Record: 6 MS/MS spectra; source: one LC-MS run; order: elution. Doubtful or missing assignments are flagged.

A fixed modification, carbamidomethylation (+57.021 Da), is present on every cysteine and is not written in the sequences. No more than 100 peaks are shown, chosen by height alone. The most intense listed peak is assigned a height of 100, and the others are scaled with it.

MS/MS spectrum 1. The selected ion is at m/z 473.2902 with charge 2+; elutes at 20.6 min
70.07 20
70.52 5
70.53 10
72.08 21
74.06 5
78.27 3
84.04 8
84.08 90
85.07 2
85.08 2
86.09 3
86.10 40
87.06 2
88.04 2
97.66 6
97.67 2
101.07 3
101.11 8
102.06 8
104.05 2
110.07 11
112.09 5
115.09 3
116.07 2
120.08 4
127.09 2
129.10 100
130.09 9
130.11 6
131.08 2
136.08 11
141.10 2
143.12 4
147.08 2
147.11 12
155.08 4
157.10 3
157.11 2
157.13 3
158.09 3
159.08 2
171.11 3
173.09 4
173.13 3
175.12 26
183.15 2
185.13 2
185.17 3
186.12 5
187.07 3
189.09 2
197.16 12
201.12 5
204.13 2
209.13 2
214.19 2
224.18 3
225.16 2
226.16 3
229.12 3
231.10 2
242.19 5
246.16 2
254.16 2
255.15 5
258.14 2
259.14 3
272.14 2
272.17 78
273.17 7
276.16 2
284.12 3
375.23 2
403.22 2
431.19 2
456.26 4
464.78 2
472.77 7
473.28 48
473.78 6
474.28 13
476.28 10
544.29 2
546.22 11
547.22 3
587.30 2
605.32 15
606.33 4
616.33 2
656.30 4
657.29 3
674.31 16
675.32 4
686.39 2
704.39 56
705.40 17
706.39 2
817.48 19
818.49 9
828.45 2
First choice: KIVETVTR (confidence 98%)
Matched intensity: 41%
Bonds covered: 7 of 7
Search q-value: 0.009
Labelled peaks: {"72.08": "Imm-V", "74.06": "Imm-T", "84.04": "Imm-E-H2O", "84.08": "Imm-K-NH3", "85.08": "Imm-K-NH3 M+1", "86.10": "Imm-L/I", "101.11": "a1+", "102.06": "Imm-E", "112.09": "Imm-R-NH3", "157.11": "y1-H2O+", "158.09": "y1-NH3+", "175.12": "y1+", "214.19": "a2+", "224.18": "b2-H2O+", "225.16": "b2-NH3+", "242.19": "b2+", "259.14": "y2-NH3+", "276.16": "y2+", "375.23": "y3+", "464.78": "precursor-NH3++", "476.28": "y4+", "605.32": "y5+", "606.33": "y5+ M+1", "686.39": "y6-H2O+", "704.39": "y6+", "705.40": "y6+ M+1", "706.39": "y6+ M+2", "817.48": "y7+", "818.49": "y7+ M+1"}

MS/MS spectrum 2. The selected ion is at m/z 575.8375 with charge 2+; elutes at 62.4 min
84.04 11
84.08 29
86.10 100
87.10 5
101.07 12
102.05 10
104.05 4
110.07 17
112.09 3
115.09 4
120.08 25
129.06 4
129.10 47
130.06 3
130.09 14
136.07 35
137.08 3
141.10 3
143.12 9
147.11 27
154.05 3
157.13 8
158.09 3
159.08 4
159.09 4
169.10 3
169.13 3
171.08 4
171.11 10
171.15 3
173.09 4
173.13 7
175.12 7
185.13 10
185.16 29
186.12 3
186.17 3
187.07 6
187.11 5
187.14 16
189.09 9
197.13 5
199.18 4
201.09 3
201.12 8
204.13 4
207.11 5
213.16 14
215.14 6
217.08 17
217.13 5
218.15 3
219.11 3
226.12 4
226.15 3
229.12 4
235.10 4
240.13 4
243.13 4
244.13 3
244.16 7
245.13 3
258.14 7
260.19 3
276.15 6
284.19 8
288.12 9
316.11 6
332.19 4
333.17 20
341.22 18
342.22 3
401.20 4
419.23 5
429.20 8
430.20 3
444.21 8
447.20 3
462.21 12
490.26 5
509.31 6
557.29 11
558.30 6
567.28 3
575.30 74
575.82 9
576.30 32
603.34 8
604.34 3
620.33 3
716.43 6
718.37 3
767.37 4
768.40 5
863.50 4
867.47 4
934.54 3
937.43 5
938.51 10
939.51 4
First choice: LVAVMQPAPPK (confidence 85%); or something unlisted (confidence 15%)
Matched intensity: 38%
Bonds covered: 7 of 10
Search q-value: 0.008
Labelled peaks: {"84.04": "Imm-Q-NH3", "84.08": "Imm-K-NH3", "86.10": "Imm-L/I", "87.10": "Imm-L/I M+1", "101.07": "Imm-Q", "104.05": "Imm-M", "129.10": "y1-H2O+", "130.09": "y1-NH3+", "147.11": "y1+", "185.16": "a2+", "186.17": "a2+ M+1", "213.16": "b2+", "226.15": "y2-H2O+", "244.16": "y2+", "284.19": "b3+", "341.22": "y3+", "509.31": "y5+", "620.33": "y6-NH3+", "768.40": "y7+", "867.47": "y8+", "938.51": "y9+", "939.51": "y9+ M+1"}

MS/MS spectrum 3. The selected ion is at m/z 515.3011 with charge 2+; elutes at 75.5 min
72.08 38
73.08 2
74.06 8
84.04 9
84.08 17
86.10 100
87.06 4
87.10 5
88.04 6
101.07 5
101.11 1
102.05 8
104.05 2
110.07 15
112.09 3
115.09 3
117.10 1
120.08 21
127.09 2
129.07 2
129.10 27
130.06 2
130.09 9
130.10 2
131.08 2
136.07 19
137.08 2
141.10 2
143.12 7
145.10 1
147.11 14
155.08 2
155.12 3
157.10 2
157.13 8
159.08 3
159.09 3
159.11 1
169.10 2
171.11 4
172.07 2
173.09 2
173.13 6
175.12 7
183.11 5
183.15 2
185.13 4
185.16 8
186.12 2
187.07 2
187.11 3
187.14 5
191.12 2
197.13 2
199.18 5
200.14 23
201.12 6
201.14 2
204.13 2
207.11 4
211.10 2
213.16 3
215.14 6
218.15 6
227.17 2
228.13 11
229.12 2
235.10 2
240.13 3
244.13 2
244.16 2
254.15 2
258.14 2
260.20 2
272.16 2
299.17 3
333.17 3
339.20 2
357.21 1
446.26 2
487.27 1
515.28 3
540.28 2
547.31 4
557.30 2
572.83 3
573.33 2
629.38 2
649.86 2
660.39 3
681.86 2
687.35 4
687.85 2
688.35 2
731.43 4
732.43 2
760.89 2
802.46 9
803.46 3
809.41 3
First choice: NLAALTLDAK (confidence 99%)
Matched intensity: 48%
Bonds covered: 8 of 9
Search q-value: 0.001
Labelled peaks: {"74.06": "Imm-T", "84.08": "Imm-K-NH3", "86.10": "Imm-L/I", "87.06": "a1+", "87.10": "Imm-L/I M+1", "88.04": "Imm-D", "101.11": "Imm-K", "129.10": "y1-H2O+", "130.09": "y1-NH3+", "130.10": "y1-H2O+ M+1", "147.11": "y1+", "200.14": "a2+", "201.12": "y2-NH3+", "201.14": "a2+ M+1", "211.10": "b2-NH3+", "218.15": "y2+", "228.13": "b2+", "299.17": "b3+", "333.17": "y3+", "357.21": "y7-H2O++", "446.26": "y4+", "547.31": "y5+", "660.39": "y6+", "731.43": "y7+", "732.43": "y7+ M+1", "802.46": "y8+", "803.46": "y8+ M+1"}

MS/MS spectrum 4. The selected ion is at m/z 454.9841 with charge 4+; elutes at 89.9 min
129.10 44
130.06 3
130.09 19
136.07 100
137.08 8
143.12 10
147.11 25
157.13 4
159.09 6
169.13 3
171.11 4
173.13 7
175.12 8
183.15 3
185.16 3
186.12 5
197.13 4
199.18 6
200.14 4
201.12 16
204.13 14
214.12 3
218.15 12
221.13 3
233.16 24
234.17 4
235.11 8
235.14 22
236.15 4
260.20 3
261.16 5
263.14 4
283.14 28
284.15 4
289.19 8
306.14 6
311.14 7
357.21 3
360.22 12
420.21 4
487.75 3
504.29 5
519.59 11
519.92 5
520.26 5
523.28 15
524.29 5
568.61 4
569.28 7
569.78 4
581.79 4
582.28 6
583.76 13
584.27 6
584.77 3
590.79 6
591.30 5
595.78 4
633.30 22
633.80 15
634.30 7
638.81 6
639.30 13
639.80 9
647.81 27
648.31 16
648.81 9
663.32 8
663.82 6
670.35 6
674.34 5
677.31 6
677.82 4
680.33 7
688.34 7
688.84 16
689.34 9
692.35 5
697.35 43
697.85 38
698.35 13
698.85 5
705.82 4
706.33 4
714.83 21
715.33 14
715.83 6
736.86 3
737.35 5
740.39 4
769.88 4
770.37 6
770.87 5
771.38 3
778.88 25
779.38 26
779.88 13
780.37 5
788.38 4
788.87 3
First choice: unidentified

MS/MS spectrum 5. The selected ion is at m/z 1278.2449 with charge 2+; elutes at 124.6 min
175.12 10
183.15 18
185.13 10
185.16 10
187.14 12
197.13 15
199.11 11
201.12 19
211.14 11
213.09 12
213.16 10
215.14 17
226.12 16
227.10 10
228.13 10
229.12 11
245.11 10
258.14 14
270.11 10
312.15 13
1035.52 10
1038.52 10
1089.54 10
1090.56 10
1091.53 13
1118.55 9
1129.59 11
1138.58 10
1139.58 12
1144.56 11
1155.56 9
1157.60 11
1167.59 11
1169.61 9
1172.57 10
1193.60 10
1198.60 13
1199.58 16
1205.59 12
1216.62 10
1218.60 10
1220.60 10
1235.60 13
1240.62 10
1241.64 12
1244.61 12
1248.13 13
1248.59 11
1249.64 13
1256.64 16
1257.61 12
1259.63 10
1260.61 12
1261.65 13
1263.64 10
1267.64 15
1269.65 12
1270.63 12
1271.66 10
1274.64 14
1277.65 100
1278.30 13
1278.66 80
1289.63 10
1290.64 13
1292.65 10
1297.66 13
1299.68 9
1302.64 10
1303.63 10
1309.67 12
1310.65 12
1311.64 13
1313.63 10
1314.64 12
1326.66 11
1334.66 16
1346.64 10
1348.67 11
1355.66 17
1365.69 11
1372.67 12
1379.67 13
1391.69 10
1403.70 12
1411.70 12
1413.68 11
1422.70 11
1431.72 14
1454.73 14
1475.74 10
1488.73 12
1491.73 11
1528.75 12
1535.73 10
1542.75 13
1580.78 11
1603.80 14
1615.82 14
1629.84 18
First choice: unidentified

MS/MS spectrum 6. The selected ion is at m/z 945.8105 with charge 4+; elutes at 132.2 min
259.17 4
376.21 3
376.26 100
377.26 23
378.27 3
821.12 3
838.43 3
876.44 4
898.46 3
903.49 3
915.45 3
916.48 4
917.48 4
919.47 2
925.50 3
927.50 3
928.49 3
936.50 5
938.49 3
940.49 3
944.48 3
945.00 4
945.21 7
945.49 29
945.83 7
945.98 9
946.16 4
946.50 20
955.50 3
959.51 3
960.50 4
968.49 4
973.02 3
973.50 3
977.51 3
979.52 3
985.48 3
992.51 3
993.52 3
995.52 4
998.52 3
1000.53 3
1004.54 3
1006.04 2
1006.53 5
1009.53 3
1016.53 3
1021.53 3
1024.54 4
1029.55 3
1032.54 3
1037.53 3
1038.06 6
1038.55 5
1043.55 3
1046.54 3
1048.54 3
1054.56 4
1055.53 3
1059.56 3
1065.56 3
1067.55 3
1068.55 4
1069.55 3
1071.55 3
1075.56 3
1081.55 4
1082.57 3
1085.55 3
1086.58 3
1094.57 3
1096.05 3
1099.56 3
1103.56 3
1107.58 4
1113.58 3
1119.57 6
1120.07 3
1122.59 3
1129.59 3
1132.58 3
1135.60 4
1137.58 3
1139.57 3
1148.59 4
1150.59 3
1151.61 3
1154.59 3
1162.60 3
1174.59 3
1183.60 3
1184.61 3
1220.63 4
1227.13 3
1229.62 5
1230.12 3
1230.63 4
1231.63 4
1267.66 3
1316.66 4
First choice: no confident match

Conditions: Palaeoproteomic analysis of dental calculus from premodern commoners buried in an urban cemetery, used to identify dietary proteins and assess the accessibility of food items. Calculus from each individual was extracted separately, and EDTA and pellet fractions were analysed by LC-MS/MS alongside bone collagen stable isotope analysis. Calculus (<10 mg) decalcified with EDTA (Tryps-IN protocol); EDTA supernatant and washed pellet fractions digested with trypsin and Lys-C, C18 StageTip cleanup; LC-MS/MS on Orbitrap Q Exactive Plus. Sample conditions: organism: Homo sapiens; material: dental calculus (archaeological). The proteins were cleaved with trypsin. The instrument in this experiment was Q Exactive Plus; ions were fragmented by HCD.